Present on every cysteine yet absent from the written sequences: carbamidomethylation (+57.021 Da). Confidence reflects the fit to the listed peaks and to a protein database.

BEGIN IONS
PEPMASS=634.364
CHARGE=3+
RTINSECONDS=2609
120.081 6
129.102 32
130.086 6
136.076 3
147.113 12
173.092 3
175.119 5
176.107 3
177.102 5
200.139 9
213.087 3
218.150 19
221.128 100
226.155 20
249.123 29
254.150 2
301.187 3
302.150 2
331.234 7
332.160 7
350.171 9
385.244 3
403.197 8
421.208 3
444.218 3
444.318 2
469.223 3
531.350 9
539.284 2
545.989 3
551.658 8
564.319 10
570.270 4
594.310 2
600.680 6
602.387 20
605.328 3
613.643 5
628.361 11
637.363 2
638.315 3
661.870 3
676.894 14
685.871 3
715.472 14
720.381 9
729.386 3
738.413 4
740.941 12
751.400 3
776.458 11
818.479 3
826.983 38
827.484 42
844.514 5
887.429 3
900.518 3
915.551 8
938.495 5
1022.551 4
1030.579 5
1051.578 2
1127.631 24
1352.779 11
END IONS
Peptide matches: {"TFTAKPKPDAEIASLLAK": "very strong, 99%"}
Modified residues: none; Elemental formula: C87H145N21O26; Calculated mass: 1900.0670 Da; Share of listed intensity explained: 88%; Source protein: Uncharacterized protein YbcH (ybcH, P37325); Location: 254-271; Species: Escherichia coli; Precursor neutral mass: 1900.070 Da; Order taken from the database: none
Ion assignments: F immonium at 120.081, y1-H2O at 129.102, y1-NH3 at 130.086, y1 at 147.113, TA internal at 173.092, y2-H2O at 200.139, PD internal at 213.087, y2 at 218.150, a2 at 221.128, KP internal at 226.155, b2 at 249.123, TAK internal at 301.187, y3 at 331.234, b3-H2O at 332.160, b3 at 350.171, IASL internal at 385.244, b4-H2O at 403.197, b4 at 421.208, y4 at 444.318, y5 at 531.350, y16^3+ at 551.658, y11^2+ at 564.319, y17^3+ at 600.680, y6 at 602.387, y12^2+ at 628.361, PKPDAE internal at 638.315, y13^2+ at 676.894, b13^2+ at 685.871, y7 at 715.472, b14-H2O^2+ at 720.381, b14^2+ at 729.386, y14^2+ at 740.941, y15^2+ at 776.458, y16^2+ at 826.983, y8-NH3 at 827.484, y8 at 844.514, y17^2+ at 900.518, y9 at 915.551, y10 at 1030.579, y11 at 1127.631, y13 at 1352.779

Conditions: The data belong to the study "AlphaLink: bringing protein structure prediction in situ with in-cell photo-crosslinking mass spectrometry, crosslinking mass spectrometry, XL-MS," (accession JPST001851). Sample: Escherichia coli. Conditions of this sample: run type: fraction series; strain: K12; material: cells; treatment: photo-leucine labelling and in-cell UV crosslinking; dose: 0.75 mM photo-leucine; time: 22 h growth; medium: M9 minimal medium with 0.2% glucose; extract: membrane fraction, crosslinked peptides enriched by SCX and SEC; fraction: SCX20_SEC10. Peptides were produced with trypsin as the protease. The instrument used was Orbitrap Fusion Lumos.